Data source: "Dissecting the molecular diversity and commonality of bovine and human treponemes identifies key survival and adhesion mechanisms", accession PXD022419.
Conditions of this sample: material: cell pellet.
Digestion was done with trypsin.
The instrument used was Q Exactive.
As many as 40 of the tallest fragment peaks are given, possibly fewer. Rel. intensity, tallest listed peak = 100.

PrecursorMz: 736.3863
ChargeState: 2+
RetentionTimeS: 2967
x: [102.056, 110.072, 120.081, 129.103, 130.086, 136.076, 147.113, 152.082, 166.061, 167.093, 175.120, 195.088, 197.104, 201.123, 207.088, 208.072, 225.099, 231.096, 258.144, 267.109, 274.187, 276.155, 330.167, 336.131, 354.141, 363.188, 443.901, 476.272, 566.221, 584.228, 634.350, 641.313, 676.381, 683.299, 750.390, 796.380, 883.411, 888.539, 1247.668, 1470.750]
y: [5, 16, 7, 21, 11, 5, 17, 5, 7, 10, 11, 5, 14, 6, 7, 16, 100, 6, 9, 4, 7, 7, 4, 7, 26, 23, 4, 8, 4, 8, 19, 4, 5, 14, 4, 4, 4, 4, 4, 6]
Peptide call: SHETEVLSLISEK
Estimated confidence: almost certain, 99%
Modifications: none
Formula: C63H106N16O24
Cleavages seen: 10 of 12
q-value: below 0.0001
Protein match: V-type ATP synthase alpha chain (atpA, A0A0B7GVM1)
Position in protein: 561-573
Residues whose order the peaks leave open: S1-H2, T4-E5
Fragment assignments:
102.056,imm. E
110.072,imm. H
129.103,y1-H2O+
130.086,y1-NH3+
147.113,y1+
197.104,a2+
201.123,internal LS
207.088,b2-H2O+
225.099,b2+
231.096,internal ET
258.144,y2-H2O+
267.109,internal HE
276.155,y2+
330.167,internal TEV
336.131,b3-H2O+
354.141,b3+
363.188,y3+
476.272,y4+
566.221,b5-H2O+
584.228,b5+
676.381,y6+
683.299,b6+
796.380,b7+
883.411,b8+
888.539,y8+
1247.668,y11+